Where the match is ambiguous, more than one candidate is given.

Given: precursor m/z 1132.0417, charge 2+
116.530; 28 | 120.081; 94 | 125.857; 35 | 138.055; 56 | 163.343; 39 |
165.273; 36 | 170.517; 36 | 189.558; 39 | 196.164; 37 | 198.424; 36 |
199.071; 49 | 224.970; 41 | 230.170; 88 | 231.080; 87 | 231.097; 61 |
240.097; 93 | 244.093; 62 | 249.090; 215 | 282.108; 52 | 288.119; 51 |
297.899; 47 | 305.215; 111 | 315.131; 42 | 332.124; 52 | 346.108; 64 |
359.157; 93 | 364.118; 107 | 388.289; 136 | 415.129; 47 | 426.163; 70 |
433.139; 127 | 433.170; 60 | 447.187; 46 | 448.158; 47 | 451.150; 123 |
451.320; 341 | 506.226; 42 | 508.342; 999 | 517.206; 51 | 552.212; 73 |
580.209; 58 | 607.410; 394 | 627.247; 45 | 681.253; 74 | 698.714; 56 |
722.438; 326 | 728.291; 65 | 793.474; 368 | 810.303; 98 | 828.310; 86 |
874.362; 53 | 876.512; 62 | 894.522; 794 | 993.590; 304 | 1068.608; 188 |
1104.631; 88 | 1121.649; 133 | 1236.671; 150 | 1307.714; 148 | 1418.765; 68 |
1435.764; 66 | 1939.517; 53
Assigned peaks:
m/z 451.320: y1 +K(tmtpro)
m/z 508.342: y2 +G
m/z 607.410: y3 +V
m/z 722.438: y4 +D
m/z 793.474: y5 +A
m/z 894.522: y6 +T
m/z 993.590: y7 +V
m/z 1121.649: y8 +Q
m/z 1236.671: y9 +D
m/z 1307.714: y10 +A
m/z 1435.764: y11 +Q
m/z 249.090: b2 +M(ox)T
m/z 364.118: b3 +D
m/z 451.150: b4 +S
m/z 828.310: b7 +FTE
m/z 876.512: y6-H2O
m/z 1104.631: y8-NH3
m/z 231.080: b2-H2O
m/z 346.108: b3-H2O
m/z 433.139: b4-H2O
m/z 580.209: b5-H2O
m/z 681.253: b6-H2O
m/z 810.303: b7-H2O
m/z 231.097: internal-TE
m/z 244.093: internal-DQ
m/z 288.119: internal-TAD
m/z 315.131: internal-QAD
m/z 359.157: internal-TEQ
m/z 506.226: internal-FTEQ
m/z 120.081: Imm-F
m/z 305.215: intact tag
Candidate peptides:
1. M(ox)TDSFTEQADQVTADVGK(tmtpro)	99%
Formula: C88[13C]7H152N22[15N]2O37S
Theoretical neutral mass: 2262.0646 Da
Mass error: +1.9 ppm
Explained intensity: 76%
Bond coverage: 14 of 17
Source protein: Dihydropteridine reductase (Qdpr, Q8BVI4)
Taxon: Mus musculus
Residues the ladder does not order: M1-T2, F5-E7

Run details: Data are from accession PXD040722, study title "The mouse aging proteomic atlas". Sample from Mus musculus. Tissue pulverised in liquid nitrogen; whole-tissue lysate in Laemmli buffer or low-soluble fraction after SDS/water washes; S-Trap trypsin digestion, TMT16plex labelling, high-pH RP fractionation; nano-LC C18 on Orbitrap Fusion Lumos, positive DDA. Conditions of this sample: strain: C57BL/6J; genotype: wild type; mixed in run: ages 6, 15, 24 and 30 months. The peptides come from proteins digested with trypsin. The mass spectrometer was Orbitrap Fusion Lumos.